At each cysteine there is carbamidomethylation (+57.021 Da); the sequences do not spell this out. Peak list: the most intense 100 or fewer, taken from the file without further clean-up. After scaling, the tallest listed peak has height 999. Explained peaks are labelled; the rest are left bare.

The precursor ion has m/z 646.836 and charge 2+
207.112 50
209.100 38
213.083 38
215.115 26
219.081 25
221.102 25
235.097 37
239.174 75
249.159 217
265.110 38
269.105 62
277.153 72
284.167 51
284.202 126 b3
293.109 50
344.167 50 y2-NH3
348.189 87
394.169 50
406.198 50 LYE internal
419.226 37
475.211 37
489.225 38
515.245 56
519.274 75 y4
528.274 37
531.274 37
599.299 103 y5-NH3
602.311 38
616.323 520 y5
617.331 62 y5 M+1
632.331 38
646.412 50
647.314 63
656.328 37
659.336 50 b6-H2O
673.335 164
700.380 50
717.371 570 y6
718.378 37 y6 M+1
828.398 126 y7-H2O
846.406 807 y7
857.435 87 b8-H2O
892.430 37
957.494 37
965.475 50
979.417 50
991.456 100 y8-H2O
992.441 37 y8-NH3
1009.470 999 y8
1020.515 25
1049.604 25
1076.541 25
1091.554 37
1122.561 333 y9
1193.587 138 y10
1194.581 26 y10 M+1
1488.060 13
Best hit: VALYETPTGWR - 99%
Formula: C60H89N15O17
Matched intensity: 69%
Taxon: Oncorhynchus mykiss
Precursor neutral mass: 1291.657 Da

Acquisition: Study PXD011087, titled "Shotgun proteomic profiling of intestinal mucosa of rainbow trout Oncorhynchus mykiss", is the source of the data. Derived from Oncorhynchus mykiss. Conditions of this sample: material: posterior intestinal mucosa; treatment: mock exposure (sterile tryptic soya broth); time: 3 days post exposure; extract: FASP tryptic digest. Proteins were digested with trypsin. Instrument | TripleTOF 5600.